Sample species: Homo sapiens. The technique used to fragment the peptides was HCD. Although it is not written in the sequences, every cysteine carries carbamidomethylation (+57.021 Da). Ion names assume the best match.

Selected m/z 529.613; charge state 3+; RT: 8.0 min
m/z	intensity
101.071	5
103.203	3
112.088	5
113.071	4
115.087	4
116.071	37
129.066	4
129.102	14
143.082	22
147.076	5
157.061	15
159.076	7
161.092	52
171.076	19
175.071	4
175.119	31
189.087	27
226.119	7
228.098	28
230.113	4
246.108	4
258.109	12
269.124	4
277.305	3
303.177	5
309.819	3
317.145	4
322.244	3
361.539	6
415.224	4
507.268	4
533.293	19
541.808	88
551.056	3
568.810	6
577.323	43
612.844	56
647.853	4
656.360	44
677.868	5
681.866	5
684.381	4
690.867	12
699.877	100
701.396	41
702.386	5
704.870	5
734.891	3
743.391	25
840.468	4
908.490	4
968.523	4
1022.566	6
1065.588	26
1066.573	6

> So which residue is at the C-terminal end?
Arginine (R)

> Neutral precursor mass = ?
It comes to 1585.817 Da, via (m/z − 1.00728) × 3.

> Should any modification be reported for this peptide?
No reportable modification.

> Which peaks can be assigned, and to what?
m/z 175.119: y1+ +R
m/z 303.177: y2+ +Q
m/z 701.396: y6+
m/z 541.808: y9++ +PQR
m/z 577.323: y10++ +A
m/z 612.844: y11++ +A
m/z 656.360: y12++ +S
m/z 699.877: y13++ +S
m/z 743.391: y14++ +S
m/z 189.087: b2+ +TS
m/z 840.468: y7-NH3+
m/z 968.523: y8-NH3+
m/z 1065.588: y9-NH3+
m/z 533.293: y9-NH3++
m/z 568.810: y10-NH3++
m/z 647.853: y12-NH3++
m/z 690.867: y13-H2O++
m/z 171.076: b2-H2O+
m/z 258.109: b3-H2O+
m/z 161.092: a2+
m/z 115.087: int AA-CO
m/z 143.082: int AA
m/z 147.076: int SS-CO
m/z 157.061: int SS-H2O
m/z 159.076: int SA
m/z 175.071: int SS
m/z 226.119: int PQ
m/z 228.098: int SSA-H2O
m/z 230.113: int TQ
m/z 246.108: int SSA
m/z 317.145: int STQ
m/z 101.071: Imm-Q
m/z 112.088: Imm-R-NH3

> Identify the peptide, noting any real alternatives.
  TSSSAAPQRPISTQR (0.99)

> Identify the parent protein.
Microtubule-associated protein RP/EB family member 1 (MAPRE1, Q15691), residues 154 to 168.

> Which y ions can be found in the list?
y1, y2, y6, y9, y10, y11, y12, y13 and y14.

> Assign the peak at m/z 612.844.
The peak at m/z 612.844 comes from y11++, that is, the last 11 residues (AAPQRPISTQR), charge 2+.

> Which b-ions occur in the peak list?
b2.